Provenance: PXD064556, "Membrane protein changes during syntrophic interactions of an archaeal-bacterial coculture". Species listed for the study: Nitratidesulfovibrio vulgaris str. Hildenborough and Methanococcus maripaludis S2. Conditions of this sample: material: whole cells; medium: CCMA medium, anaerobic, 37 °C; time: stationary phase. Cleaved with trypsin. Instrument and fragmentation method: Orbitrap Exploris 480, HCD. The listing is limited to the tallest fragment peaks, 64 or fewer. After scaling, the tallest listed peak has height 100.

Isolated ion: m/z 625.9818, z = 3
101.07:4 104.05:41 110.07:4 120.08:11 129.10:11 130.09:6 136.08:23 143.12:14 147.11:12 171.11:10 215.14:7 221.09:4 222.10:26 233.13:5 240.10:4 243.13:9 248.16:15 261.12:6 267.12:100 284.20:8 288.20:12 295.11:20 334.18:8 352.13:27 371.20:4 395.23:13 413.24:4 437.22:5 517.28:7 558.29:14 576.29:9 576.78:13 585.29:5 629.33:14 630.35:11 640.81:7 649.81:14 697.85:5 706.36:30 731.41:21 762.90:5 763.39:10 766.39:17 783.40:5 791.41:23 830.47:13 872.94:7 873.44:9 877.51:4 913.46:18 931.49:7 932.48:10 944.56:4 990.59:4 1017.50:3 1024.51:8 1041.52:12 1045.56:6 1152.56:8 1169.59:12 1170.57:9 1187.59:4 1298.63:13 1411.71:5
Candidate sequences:
1) MYGILEQQFHAYFTK	confident, 99%
Modifications: none; Calculated mass: 1874.9025 Da; Error: +11.2 ppm; Matched intensity: 75%; Backbone bonds with an ion: 14 of 14; Source protein: Small ribosomal subunit protein uS4 (rpsD, Q72CF5); Location: 66-80; Observed mass: 1874.924 Da
Peak labels:
101.07 4 Imm-Q
104.05 41 Imm-M
110.07 4 Imm-H
120.08 11 Imm-F
129.10 11 y1-H2O
130.09 6 y1-NH3
136.08 23 Imm-Y
143.12 14 GI-CO internal
147.11 12 y1
171.11 10 GI internal
215.14 7 LE-CO internal
221.09 4 YG internal
222.10 26 n/a
233.13 5 n/a
240.10 4 n/a
243.13 9 LE internal
248.16 15 y2
261.12 6 n/a
267.12 100 a2
284.20 8 GIL internal
288.20 12 n/a
295.11 20 b2
334.18 8 YGI internal
352.13 27 b3
371.20 4 LEQ internal
395.23 13 y3
413.24 4 GILE internal
437.22 5 n/a
517.28 7 n/a
558.29 14 y4
576.29 9 y9-H2O(2+)
576.78 13 y9-NH3(2+)
585.29 5 y9(2+)
629.33 14 y5
630.35 11 n/a
640.81 7 y10-H2O(2+)
649.81 14 y10(2+)
697.85 5 y11-NH3(2+)
706.36 30 y11(2+)
731.41 21 n/a
762.90 5 y12(2+)
763.39 10 n/a
766.39 17 y6
783.40 5 n/a
791.41 23 y13(2+)
830.47 13 n/a
872.94 7 y14(2+)
873.44 9 n/a
877.51 4 n/a
913.46 18 y7
931.49 7 n/a
932.48 10 n/a
944.56 4 n/a
990.59 4 n/a
1017.50 3 n/a
1024.51 8 n/a
1041.52 12 y8
1045.56 6 n/a
1152.56 8 y9-NH3
1169.59 12 y9
1170.57 9 n/a
1187.59 4 n/a
1298.63 13 y10
1411.71 5 y11
Probable second peptide in the scan: IDKGMFAPAIVTINDLR (3+), giving y2 288.20, y4 517.28, y6 731.41, b7 763.39, y7 830.47